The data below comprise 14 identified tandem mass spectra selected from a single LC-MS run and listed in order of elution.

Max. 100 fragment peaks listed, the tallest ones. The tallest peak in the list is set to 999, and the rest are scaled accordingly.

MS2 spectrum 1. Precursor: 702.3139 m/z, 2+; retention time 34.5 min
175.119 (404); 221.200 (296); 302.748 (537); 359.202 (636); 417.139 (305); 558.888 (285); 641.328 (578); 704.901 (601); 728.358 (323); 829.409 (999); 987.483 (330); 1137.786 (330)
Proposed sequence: [Gln->pyro-Glu]-QASM[Oxidation]SATSGPGAPSR
Estimated probability: 90%
Bond coverage: 6 of 14 | Order not shown by the fragments: Q1-M4, S5-A6, G9-A12, P13-S14
Matched peaks:
y9: 829.409
y3: 359.202
y7: 641.328
y1: 175.119
y11: 987.483
y8: 728.358
b4: 417.139

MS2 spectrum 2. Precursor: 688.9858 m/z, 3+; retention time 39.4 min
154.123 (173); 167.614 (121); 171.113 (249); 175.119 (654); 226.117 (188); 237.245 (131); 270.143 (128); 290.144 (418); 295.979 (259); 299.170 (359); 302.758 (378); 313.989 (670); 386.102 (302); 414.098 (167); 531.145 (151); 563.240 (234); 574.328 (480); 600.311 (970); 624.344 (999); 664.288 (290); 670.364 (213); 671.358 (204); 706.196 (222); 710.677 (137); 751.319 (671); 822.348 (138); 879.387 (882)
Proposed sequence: AVQPQASTSASSAGASTSADDR
Estimated probability: 90%
Bond coverage: 8 of 21 | Order not shown by the fragments: A1-V2, P4-G14, S18-D20
Matched peaks:
y7: 751.319
y1: 175.119
y2: 290.144
b3: 299.170
y6: 664.288
b2: 171.113
y5: 563.240
y8: 822.348

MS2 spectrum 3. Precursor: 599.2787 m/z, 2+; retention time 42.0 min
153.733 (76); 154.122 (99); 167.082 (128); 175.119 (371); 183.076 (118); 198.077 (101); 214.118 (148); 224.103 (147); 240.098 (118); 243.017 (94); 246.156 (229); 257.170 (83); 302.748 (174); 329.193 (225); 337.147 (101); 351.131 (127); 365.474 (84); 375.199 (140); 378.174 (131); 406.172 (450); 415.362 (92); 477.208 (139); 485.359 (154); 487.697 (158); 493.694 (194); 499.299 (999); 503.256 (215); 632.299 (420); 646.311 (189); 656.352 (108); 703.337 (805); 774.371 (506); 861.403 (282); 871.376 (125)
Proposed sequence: [Gln->pyro-Glu]-QAGPSAAEQEAR
Estimated probability: 99%
Bond coverage: 10 of 11 | Order not shown by the fragments: Q1-A2
Matched peaks:
y6: 703.337
y7: 774.371
b5-18: 406.172
y5: 632.299
y1: 175.119
y8: 861.403
y2: 246.156
y4: 503.256
y3: 375.199
b6-18: 477.208
b3: 240.098
b2: 183.076
b4: 337.147

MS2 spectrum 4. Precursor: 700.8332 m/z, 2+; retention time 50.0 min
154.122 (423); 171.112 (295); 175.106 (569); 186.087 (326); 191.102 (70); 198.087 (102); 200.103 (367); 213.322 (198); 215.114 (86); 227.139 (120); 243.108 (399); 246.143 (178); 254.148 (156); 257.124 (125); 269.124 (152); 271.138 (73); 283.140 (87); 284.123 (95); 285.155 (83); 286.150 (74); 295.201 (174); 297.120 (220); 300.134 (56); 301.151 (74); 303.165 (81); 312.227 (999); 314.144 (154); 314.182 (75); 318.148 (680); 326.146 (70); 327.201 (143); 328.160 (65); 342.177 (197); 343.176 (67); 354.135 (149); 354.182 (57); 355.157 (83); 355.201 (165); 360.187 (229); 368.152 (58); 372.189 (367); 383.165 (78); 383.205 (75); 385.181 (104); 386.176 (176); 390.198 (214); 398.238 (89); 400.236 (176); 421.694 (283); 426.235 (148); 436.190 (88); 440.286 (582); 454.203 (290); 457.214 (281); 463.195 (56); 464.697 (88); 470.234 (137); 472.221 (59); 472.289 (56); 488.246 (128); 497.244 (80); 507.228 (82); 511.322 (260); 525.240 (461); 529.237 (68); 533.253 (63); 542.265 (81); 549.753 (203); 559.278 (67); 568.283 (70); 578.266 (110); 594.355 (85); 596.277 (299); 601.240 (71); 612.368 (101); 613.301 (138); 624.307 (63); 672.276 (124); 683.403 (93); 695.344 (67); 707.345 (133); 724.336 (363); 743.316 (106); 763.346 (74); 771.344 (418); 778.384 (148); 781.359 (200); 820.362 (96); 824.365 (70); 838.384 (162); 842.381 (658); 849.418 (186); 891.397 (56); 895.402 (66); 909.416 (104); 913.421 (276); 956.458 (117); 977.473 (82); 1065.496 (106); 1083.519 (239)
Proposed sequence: VAM[Oxidation]PGGGGGAAAQGGAGV
Estimated probability: 99%
Bond coverage: 11 of 17 | Order not shown by the fragments: V1-A2, P4-G5, G7-A10, G17-V18
Matched peaks:
b3: 318.148
b11: 842.381
y2: 175.106
b10: 771.344
internal QGG: 243.108
internal GAA: 200.103
internal GGA: 186.087
b2: 171.112
b12: 913.421
y15: 1083.519
y5: 360.187
internal AAAQ: 342.177
b12-64: 849.418
y3: 246.143
b3-64: 254.148
internal AQGG: 314.144
internal PGGG: 269.124
b11-64: 778.384
b10-64: 707.345
y6: 488.246
internal AQG: 257.124
y4-18: 285.155
b13-64: 977.473
y4: 303.165
internal PGGGGG: 383.165
internal AAQ: 271.138
internal PGGGG: 326.146
b11-18: 824.365
b6: 529.237
y7: 559.278
b12-18: 895.402
internal AAQG: 328.160
b5: 472.221
b3-18: 300.134

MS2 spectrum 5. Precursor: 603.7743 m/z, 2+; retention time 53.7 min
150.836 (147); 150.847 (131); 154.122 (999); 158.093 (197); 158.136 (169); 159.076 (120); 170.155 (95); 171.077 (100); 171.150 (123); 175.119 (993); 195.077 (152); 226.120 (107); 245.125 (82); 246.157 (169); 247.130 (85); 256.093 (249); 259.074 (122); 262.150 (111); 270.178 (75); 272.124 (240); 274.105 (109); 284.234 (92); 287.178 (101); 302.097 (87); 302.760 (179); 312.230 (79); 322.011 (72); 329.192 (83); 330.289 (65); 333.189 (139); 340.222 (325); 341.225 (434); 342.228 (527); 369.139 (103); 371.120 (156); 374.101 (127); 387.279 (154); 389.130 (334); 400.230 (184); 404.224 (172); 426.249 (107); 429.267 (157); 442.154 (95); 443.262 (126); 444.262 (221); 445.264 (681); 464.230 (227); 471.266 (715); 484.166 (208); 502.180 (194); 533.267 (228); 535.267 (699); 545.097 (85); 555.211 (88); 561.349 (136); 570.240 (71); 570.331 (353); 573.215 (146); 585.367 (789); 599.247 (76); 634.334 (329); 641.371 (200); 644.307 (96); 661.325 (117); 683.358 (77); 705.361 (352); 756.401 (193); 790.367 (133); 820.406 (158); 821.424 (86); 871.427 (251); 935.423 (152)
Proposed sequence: [Acetyl]-AGTDDAVAAM[Oxidation]AR
Estimated probability: 99%
Bond coverage: 9 of 11 | Order not shown by the fragments: A1-G2, A9-M10
Matched peaks:
y1: 175.119
y5-64: 471.266
y5: 535.267
internal GTDD: 389.130
y6: 634.334
y9-64: 871.427
internal GTD-18: 256.093
b3: 272.124
y4: 464.230
b5-18: 484.166
y7-64: 641.371
y1-17: 158.093
b5: 502.180
y8-64: 756.401
y4-64: 400.230
y2: 246.157
y8: 820.406
y9: 935.423
b6: 573.215
internal GTD: 274.105
b4-18: 369.139
b2: 171.077
b6-18: 555.211
internal DDA: 302.097
y3-64: 329.192

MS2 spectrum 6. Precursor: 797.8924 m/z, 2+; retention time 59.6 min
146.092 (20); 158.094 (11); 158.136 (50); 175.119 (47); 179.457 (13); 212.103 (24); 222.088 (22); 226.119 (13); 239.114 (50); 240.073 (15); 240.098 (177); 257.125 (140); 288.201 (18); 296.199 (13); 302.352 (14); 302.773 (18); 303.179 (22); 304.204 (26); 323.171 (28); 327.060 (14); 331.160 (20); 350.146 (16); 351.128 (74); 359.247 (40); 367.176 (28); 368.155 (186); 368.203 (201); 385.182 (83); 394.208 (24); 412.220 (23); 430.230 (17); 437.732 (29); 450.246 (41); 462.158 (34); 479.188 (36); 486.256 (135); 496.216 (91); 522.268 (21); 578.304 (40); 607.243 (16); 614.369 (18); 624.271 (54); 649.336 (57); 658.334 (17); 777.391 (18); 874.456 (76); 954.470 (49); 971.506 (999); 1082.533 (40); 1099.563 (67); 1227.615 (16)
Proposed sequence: [Gln->pyro-Glu]-QQQQQPPQAQFQR
Estimated probability: 99%
Bond coverage: 11 of 12 | Order not shown by the fragments: Q1-Q2
Matched peaks:
y8: 971.506
b3: 368.155
b2: 240.098
internal QQ: 257.125
y8^2: 486.256
b4: 496.216
internal QQQ: 385.182
y7: 874.456
b3-17: 351.128
y9: 1099.563
y5: 649.336
b5: 624.271
y8-17: 954.470
y1: 175.119
y3: 450.246
y9-17: 1082.533
y4: 578.304
b4-17: 479.188
y7^2: 437.732
internal QPP: 323.171
a2: 212.103
internal PPQA: 394.208
b2-18: 222.088
y2: 303.179
internal PPQAQ: 522.268
y6: 777.391
b5-17: 607.243
b3-18: 350.146
y10: 1227.615
internal QP: 226.119
y1-17: 158.094

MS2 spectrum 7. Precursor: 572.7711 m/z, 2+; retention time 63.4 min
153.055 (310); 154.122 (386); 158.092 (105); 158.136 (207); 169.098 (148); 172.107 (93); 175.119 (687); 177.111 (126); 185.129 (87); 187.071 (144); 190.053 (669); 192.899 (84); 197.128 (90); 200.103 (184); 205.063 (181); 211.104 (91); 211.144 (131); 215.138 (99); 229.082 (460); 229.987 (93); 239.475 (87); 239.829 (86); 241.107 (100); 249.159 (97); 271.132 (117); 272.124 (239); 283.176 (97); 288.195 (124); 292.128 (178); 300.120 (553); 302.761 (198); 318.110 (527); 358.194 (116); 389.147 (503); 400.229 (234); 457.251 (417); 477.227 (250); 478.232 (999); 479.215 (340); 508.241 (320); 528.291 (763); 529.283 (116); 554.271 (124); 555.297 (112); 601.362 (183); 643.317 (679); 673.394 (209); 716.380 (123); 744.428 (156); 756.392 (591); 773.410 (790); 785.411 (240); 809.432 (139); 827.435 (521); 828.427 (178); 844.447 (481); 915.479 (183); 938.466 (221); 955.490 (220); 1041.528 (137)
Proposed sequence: [Acetyl]-M[Oxidation]QALDAGPAGR
Estimated probability: 99%
Bond coverage: 8 of 10 | Order not shown by the fragments: P8-G10
Matched peaks:
y6: 528.291
y1: 175.119
y7: 643.317
b1: 190.053
y8: 756.392
b2: 318.110
y9: 827.435
b3: 389.147
y5: 457.251
y4: 400.229
y10-17: 938.466
y10: 955.490
y9-18: 809.432
y1-17: 158.092

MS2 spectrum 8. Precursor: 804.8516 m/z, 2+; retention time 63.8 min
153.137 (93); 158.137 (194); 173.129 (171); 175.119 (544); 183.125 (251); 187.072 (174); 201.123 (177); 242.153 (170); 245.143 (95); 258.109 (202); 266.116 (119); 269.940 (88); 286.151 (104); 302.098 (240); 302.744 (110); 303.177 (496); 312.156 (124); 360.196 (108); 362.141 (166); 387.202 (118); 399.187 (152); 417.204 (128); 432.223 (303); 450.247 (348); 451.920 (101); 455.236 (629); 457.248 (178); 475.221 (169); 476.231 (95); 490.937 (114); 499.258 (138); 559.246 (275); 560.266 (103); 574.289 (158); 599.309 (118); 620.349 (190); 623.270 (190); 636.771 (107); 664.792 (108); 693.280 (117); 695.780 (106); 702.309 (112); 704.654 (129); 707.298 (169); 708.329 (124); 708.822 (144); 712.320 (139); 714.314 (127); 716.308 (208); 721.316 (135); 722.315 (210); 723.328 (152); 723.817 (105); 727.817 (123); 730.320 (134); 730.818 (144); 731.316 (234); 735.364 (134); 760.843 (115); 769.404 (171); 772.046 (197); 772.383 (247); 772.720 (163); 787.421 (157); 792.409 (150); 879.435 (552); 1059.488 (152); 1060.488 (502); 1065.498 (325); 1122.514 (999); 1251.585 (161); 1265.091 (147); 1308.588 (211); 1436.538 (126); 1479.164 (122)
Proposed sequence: NGEGEGGESGDAVFQR
Estimated probability: 99%
Bond coverage: 11 of 15 | Order not shown by the fragments: N1-E3, G7-E8, A12-V13
Matched peaks:
y11: 1122.514
y8: 879.435
y1: 175.119
y2: 303.177
y3: 450.247
y10: 1065.498
y13: 1308.588
y5: 620.349
y12: 1251.585
y7: 792.409
y6: 735.364
y2-17: 286.151

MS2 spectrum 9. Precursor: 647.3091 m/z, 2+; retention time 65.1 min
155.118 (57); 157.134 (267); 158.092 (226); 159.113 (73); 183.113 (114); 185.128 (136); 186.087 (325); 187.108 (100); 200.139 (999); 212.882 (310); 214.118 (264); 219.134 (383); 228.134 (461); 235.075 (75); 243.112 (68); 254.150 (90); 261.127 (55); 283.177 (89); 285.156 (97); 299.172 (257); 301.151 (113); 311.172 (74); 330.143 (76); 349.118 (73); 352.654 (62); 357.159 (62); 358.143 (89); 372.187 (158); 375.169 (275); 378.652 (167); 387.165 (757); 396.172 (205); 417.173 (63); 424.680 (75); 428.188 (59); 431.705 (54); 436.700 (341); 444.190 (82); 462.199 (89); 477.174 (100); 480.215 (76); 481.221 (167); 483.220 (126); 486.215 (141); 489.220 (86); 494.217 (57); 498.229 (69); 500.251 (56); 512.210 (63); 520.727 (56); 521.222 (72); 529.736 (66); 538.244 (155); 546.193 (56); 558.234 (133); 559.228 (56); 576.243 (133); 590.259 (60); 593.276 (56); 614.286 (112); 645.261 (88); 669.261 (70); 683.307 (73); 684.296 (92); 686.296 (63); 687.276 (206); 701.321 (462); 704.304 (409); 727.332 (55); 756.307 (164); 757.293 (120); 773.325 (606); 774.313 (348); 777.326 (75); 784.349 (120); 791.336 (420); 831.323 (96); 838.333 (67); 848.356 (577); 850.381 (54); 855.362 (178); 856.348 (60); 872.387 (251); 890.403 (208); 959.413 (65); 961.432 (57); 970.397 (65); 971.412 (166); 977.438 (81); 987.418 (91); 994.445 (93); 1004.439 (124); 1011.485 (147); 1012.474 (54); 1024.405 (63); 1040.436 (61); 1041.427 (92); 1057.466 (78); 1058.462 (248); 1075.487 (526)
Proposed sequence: NLM[Oxidation]SNQSVNAIS
Estimated probability: 99%
Bond coverage: 9 of 11 | Order not shown by the fragments: N1-L2, I11-S12
Matched peaks:
a2: 200.139
b7-18: 773.325
b10: 1075.487
b2: 228.134
b7: 791.336
b6: 704.304
y2: 219.134
b7-17: 774.313
b3: 375.169
internal NAI: 299.172
b8-18: 872.387
b10-17: 1058.462
b8: 890.403
b6-17: 687.276
internal SVNA: 372.187
b10-64: 1011.485
b5-18: 558.234
b5: 576.243
b9: 1004.439
internal SVN: 301.151
internal M[Oxidation]SNQ: 477.174
internal VNA: 285.156
b9-17: 987.418
b4: 462.199
b3-17: 358.143
b4-18: 444.190
b10-18: 1057.466
internal SNQ: 330.143
b3-64: 311.172
internal M[Oxidation]SN: 349.118
internal SNQS: 417.173
b6-18: 686.296
b3-18: 357.159
b7-64: 727.332

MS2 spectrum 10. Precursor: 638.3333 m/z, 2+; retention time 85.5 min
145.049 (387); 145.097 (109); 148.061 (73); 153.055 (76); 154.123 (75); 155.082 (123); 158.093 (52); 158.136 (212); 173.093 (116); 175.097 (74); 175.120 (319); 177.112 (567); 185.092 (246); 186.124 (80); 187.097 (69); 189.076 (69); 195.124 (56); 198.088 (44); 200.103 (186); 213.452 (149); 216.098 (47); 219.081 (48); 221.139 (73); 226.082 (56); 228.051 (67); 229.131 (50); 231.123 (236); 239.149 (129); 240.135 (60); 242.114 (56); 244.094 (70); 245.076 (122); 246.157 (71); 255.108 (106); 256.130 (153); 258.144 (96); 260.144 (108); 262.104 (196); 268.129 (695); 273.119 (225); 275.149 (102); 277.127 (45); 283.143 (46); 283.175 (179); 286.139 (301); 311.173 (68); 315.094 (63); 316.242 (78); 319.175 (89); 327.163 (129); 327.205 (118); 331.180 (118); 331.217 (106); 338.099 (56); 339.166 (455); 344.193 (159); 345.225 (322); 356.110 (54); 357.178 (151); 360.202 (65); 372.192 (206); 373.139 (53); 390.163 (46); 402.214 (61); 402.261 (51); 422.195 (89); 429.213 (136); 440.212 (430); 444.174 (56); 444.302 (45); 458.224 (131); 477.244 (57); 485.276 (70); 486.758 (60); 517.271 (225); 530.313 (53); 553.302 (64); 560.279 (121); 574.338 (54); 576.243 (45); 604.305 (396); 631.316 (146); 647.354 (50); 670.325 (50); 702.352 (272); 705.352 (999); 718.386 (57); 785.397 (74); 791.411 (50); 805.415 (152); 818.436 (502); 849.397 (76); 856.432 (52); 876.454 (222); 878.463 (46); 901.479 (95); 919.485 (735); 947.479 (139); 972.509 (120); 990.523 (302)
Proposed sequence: [Acetyl]-AATATLTSGDVAR
Estimated probability: 99%
Bond coverage: 10 of 12 | Order not shown by the fragments: A1-A2, G9-D10
Matched peaks:
y7: 705.352
y9: 919.485
b3-18: 268.129
y8: 818.436
b4-18: 339.166
b5-18: 440.212
y6: 604.305
y3: 345.225
y1: 175.120
y10: 990.523
b3: 286.139
b2: 185.092
y5: 517.271
b4: 357.178
b5: 458.224
internal AT-18: 155.082
y10-18: 972.509
internal AT: 173.093
internal AT-28: 145.097
a3: 258.144
y9-18: 901.479
y2: 246.157
b6-18: 553.302
y10-18^2: 486.758
y1-17: 158.093
y2-17: 229.131

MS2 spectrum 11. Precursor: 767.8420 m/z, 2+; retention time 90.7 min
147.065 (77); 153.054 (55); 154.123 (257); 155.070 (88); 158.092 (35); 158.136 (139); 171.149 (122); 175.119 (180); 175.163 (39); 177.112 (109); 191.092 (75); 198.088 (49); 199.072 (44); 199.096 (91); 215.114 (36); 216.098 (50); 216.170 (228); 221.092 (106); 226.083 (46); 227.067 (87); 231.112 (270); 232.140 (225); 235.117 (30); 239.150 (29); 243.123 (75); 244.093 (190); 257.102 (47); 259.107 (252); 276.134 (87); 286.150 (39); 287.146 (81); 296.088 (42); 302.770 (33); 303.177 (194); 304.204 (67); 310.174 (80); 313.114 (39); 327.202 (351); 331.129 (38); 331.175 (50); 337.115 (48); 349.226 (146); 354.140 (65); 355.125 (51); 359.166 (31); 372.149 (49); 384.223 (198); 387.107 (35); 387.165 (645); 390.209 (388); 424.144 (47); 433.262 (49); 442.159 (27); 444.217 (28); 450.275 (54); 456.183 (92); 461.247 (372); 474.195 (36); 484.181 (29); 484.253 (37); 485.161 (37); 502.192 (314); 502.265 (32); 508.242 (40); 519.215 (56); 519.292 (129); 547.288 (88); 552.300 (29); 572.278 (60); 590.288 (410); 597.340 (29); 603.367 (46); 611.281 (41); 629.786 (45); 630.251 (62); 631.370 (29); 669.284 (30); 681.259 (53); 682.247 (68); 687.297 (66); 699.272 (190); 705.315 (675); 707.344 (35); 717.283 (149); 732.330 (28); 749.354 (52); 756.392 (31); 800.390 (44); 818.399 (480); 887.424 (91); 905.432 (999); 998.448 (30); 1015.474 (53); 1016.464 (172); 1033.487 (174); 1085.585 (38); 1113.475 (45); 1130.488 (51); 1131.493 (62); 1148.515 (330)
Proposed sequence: [Gln->pyro-Glu]-QFQDQSLDEASAGR
Estimated probability: 99%
Bond coverage: 12 of 13 | Order not shown by the fragments: Q1-F2
Matched peaks:
y9: 905.432
y7: 705.315
b3: 387.165
y8: 818.399
y6: 590.288
y4: 390.209
y5: 461.247
y11: 1148.515
b4: 502.192
a2: 231.112
b2: 259.107
y2: 232.140
y3: 303.177
b6-18: 699.272
internal QD: 244.093
y1: 175.119
y10: 1033.487
y10-17: 1016.464
b6: 717.283
y9-18: 887.424
internal FQ: 276.134
y7-18: 687.297
y11-17: 1131.493
b5: 630.251
y6-18: 572.278
internal FQDQ: 519.215
y10-18: 1015.474
internal QS: 216.098
internal QS-18: 198.088
internal QDQ: 372.149
y12-18^2: 629.786
y8-18: 800.390
y10-18^2: 508.242
y3-17: 286.150
b4-17: 485.161
y2-17: 215.114
a4: 474.195
y1-17: 158.092
b4-18: 484.181
y5-17: 444.217

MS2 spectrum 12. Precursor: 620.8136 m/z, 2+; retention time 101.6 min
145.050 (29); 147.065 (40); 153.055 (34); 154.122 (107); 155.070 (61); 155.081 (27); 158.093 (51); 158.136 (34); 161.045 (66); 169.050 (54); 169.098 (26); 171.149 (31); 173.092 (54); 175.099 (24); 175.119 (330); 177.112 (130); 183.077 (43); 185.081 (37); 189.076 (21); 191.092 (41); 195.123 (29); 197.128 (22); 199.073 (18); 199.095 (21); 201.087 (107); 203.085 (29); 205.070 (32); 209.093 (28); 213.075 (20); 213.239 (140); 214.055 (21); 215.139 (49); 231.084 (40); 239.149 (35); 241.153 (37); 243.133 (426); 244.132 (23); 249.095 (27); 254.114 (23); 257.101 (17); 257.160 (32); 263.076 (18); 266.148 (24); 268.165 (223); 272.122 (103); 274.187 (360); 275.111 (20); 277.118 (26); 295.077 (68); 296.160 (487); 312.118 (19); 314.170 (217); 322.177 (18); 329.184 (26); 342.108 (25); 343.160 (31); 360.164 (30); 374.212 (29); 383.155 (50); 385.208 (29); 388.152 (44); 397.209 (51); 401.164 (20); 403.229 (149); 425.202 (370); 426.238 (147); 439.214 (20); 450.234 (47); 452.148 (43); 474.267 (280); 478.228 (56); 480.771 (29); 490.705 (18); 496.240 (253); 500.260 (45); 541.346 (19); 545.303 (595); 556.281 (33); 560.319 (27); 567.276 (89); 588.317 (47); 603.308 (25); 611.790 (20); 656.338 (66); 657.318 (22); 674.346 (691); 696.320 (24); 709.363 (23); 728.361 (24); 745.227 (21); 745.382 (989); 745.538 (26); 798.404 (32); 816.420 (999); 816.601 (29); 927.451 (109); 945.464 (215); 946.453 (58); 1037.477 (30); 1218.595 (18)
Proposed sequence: [Gln->pyro-Glu]-QALEAAEAAEVR
Estimated probability: 99%
Bond coverage: 10 of 11 | Order not shown by the fragments: Q1-A2
Matched peaks:
y8: 816.420
y7: 745.382
y6: 674.346
y5: 545.303
b3: 296.160
internal LE: 243.133
b4: 425.202
y2: 274.187
y1: 175.119
y4: 474.267
b5: 496.240
a3: 268.165
internal ALE: 314.170
y9: 945.464
y3: 403.229
y9-18: 927.451
internal EA: 201.087
internal EAA: 272.122
b6: 567.276
y6-18: 656.338
b5-18: 478.228
internal EA-28: 173.092
a4: 397.209
y1-17: 158.093
internal LE-28: 215.139
b2: 183.077
y2-17: 257.160
y8-18: 798.404
internal AAEA: 343.160
internal ALEA: 385.208
a2: 155.081
y7-17: 728.361
b7: 696.320
internal EAA-18: 254.114
y6-17: 657.318
internal EAAE: 401.164

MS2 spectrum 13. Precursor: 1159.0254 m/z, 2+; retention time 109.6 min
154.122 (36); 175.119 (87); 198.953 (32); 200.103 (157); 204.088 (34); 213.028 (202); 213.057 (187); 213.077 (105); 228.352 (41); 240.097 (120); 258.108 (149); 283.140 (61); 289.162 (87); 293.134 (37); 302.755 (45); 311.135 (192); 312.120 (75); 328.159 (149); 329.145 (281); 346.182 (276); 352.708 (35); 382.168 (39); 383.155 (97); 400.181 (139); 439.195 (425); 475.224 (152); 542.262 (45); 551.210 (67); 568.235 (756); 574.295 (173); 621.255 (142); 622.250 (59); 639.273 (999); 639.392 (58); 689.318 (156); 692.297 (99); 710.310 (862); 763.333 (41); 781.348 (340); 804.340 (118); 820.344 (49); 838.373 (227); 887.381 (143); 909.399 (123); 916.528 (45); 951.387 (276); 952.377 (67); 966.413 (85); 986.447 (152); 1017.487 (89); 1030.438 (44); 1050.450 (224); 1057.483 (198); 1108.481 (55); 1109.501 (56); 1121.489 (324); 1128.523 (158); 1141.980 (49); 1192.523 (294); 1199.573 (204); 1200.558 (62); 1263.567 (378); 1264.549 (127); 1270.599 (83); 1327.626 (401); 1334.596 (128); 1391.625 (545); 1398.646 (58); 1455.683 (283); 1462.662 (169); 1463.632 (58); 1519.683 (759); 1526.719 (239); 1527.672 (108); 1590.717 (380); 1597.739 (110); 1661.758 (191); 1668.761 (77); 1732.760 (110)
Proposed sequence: QQAQEAAAGAGAAAAVM[Oxidation]DDVEGGGR
Estimated probability: 99%
Bond coverage: 19 of 24 | Order not shown by the fragments: Q1-A3, Q4-A6
Matched peaks:
b6-17: 639.273
b7-17: 710.310
y17: 1519.683
b5-17: 568.235
y15: 1391.625
b4-17: 439.195
y15-64: 1327.626
y18: 1590.717
y13: 1263.567
b8-17: 781.348
y11: 1121.489
y12: 1192.523
y17-64: 1455.683
internal AQE: 329.145
y4: 346.182
y9: 951.387
y18-64: 1526.719
b9-17: 838.373
y10: 1050.450
y11-64: 1057.483
b3-17: 311.135
y19: 1661.758
y6: 574.295
y16: 1462.662
y12-64: 1128.523
internal QA: 200.103
y7: 689.318
y5: 475.224
y22-18^2: 986.447
internal QE: 258.108
b3: 328.159
y9-64: 887.381
internal AQEA: 400.181
y14: 1334.596
b10-17: 909.399
b2-17: 240.097
y8: 804.340
y1: 175.119
y3: 289.162
b11-17: 966.413
y14-64: 1270.599

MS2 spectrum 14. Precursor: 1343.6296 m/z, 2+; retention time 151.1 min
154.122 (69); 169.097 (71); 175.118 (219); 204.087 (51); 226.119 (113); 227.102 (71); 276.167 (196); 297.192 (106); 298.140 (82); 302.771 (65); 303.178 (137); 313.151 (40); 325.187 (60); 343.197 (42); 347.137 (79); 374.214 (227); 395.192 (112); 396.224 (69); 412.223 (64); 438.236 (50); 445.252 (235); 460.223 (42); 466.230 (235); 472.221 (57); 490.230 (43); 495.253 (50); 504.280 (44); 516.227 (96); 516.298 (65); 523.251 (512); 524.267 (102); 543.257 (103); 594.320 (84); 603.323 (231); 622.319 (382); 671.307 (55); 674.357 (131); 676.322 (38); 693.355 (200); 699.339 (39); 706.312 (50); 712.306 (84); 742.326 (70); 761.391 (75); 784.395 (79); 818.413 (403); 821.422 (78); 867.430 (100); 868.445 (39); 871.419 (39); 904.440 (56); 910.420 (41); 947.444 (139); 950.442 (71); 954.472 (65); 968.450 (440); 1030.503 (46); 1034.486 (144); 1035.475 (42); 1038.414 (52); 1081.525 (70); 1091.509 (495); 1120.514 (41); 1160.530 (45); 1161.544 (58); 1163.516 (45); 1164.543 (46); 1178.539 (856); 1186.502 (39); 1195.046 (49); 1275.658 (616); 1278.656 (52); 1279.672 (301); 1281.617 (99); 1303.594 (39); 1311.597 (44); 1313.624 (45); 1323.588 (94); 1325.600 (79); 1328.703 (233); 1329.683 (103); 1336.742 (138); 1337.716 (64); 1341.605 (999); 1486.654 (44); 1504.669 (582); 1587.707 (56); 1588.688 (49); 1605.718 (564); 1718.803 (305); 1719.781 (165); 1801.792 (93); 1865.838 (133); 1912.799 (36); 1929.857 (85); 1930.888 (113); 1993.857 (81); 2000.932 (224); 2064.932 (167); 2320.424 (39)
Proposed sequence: [Gln->pyro-Glu]-QVSPAGVAQM[Oxidation]LTYYSGSEGSASAAAQR
Estimated probability: 99%
Bond coverage: 23 of 26 | Order not shown by the fragments: Q1-S3, S22-A23
Matched peaks:
y14: 1341.605
y13: 1178.539
y15: 1504.669
y16: 1605.718
b6: 523.251
y12: 1091.509
b10: 968.450
y9: 818.413
b7: 622.319
y17: 1718.803
b5: 466.230
y4: 445.252
y6: 603.323
y3: 374.214
y20-64: 2000.932
y1: 175.118
b8: 693.355
y20: 2064.932
y11: 1034.486
y10: 947.444
y2: 303.178
y18: 1865.838
y7: 674.357
internal PAG: 226.119
b4: 395.192
y14-18: 1323.588
a7: 594.320
b3: 298.140
internal AQM[Oxidation]: 347.137
b9: 821.422
y8: 761.391
internal PA: 169.097
b10-18: 950.442
b11: 1081.525
internal PAGVA: 396.224
internal PAGV: 325.187
y13-18 M+1: 1161.544
y16-18: 1587.707
y14^2: 671.307
a6: 495.253
a5: 438.236
y24^2: 1195.046
y16-17: 1588.688
y13-18: 1160.530
y15-18: 1486.654
internal QM[Oxidation]LT: 490.230
internal AQM[Oxidation]L: 460.223
internal SPAG: 313.151
b8-17: 676.322

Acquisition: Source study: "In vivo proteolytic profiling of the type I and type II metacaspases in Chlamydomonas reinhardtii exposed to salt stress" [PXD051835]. Sample source (organism): Chlamydomonas reinhardtii. Recorded for this sample: material: cells; extract: N-terminal peptides enriched by strong cation exchange; mix: wild type (light label) and metacaspase mutant (heavy label). The digesting enzyme was trypsin. Mass spectrometer Q Exactive HF, fragmentation HCD.